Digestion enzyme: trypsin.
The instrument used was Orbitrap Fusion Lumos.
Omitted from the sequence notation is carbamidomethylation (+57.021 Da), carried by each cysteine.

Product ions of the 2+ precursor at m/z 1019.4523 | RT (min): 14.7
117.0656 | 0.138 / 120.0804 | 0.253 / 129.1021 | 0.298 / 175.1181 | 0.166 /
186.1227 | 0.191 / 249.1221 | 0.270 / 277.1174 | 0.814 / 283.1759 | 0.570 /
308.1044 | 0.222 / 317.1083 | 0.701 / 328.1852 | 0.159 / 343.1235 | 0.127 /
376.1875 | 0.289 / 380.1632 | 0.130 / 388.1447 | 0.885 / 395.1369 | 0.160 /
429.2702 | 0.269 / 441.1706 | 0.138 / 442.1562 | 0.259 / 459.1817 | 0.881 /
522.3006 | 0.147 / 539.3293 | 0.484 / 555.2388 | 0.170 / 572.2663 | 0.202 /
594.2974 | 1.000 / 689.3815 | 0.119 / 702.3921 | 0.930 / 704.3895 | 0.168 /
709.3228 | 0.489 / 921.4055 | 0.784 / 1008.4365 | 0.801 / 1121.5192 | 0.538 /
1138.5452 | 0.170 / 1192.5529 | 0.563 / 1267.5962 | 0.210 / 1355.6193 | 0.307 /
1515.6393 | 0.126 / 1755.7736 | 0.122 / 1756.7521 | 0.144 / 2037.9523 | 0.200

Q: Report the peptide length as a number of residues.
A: Number of residues: 17.

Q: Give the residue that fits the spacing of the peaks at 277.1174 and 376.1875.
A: Measured gap 99.0701 versus residue mass 99.0684: a match to valine (V).

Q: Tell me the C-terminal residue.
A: R, arginine.

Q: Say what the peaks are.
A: y5 at 594.2974, int(DGTN) at 388.1447, b2 at 277.1174, y9 at 1008.4365, y8 at 921.4055, y11 at 1192.5529, y10 at 1121.5192, y6 at 709.3228, y12 at 1355.6193, b3 at 376.1875, a2 at 249.1221, F immonium at 120.0804, int(FC) at 308.1044, y1 at 175.1181, int(CYA) at 395.1369, y13 at 1515.6393

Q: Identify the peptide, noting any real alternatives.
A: FEVFCYALSPDDGTNFR
Reliability: 0.99

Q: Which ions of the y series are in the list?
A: y1, y5, y6, y8, y9, y10, y11, y12 and y13.

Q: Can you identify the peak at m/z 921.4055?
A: The peak at m/z 921.4055 comes from y8, that is, the last 8 residues (PDDGTNFR), charge 1+.

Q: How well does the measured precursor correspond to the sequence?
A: The theoretical m/z is 1019.4542, which gives an error of -1.9 ppm.

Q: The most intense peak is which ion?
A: m/z 594.2974 is y5: the last 5 residues (GTNFR), charge 1+.